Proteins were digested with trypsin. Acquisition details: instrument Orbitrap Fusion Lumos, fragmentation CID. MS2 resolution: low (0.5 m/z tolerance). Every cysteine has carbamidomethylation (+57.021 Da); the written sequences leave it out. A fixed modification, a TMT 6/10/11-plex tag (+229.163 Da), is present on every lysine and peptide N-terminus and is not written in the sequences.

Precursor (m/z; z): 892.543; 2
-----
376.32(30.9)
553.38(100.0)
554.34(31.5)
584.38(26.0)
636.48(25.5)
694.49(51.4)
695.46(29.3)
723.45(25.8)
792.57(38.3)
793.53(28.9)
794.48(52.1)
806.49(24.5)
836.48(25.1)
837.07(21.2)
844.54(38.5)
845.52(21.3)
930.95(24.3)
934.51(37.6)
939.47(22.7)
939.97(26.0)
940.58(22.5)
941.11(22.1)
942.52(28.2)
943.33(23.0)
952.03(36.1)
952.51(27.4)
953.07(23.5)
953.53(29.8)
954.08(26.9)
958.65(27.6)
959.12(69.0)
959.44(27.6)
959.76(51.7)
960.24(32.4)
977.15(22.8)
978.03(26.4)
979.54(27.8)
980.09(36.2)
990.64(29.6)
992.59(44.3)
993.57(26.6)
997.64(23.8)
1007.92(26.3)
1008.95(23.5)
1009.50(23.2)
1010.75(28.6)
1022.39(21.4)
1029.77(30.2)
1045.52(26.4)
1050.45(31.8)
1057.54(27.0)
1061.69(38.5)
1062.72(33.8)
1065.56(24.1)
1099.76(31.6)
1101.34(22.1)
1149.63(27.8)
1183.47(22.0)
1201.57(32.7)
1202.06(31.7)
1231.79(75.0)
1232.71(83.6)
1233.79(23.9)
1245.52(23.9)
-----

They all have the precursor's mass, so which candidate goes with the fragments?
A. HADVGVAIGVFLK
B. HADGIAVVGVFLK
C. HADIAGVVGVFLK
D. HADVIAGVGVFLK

Final answer: B, HADGIAVVGVFLK.

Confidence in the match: near certain
Matched peaks:
- 376.32: y1
- 553.38: b3
- 554.34: b3 isotope
- 636.48: y3
- 723.45: b5
- 792.57: y5
- 794.48: b6
- 990.64: y7
- 992.59: b8
- 993.57: b8 isotope
- 1061.69: y8
- 1231.79: y10